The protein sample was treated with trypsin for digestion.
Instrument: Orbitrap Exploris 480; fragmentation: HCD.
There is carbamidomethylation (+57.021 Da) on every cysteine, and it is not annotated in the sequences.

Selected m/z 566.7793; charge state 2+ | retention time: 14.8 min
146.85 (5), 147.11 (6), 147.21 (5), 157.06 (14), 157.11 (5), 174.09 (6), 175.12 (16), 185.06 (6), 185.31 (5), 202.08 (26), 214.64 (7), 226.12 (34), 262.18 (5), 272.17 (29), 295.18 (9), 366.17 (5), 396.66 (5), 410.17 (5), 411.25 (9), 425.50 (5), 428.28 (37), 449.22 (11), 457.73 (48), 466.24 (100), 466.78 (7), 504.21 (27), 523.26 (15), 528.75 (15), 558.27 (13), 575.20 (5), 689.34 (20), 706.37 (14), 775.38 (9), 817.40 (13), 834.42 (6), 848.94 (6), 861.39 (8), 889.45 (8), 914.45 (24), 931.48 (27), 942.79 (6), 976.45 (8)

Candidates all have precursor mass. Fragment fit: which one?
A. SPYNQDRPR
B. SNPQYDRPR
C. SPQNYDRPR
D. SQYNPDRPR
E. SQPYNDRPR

Which one? B, SNPQYDRPR. b and y ions matched to peaks: 5 for A, 9 for B, 6 for C, 5 for D and 5 for E.

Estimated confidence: firm
Fragment ions:
466.24  y7++
457.73  y7-NH3++
428.28  y3
226.12  internal PQ
272.17  y2
504.21  internal PQYD
931.48  y7
202.08  b2
914.45  y7-NH3
689.34  y5-NH3
175.12  y1
523.26  y8++
706.37  y5
558.27  parent-NH3++
817.40  y6-NH3
411.25  y3-NH3
861.39  b7
185.06  b2-NH3
174.09  a2
410.17  b4-NH3
157.11  y1-H2O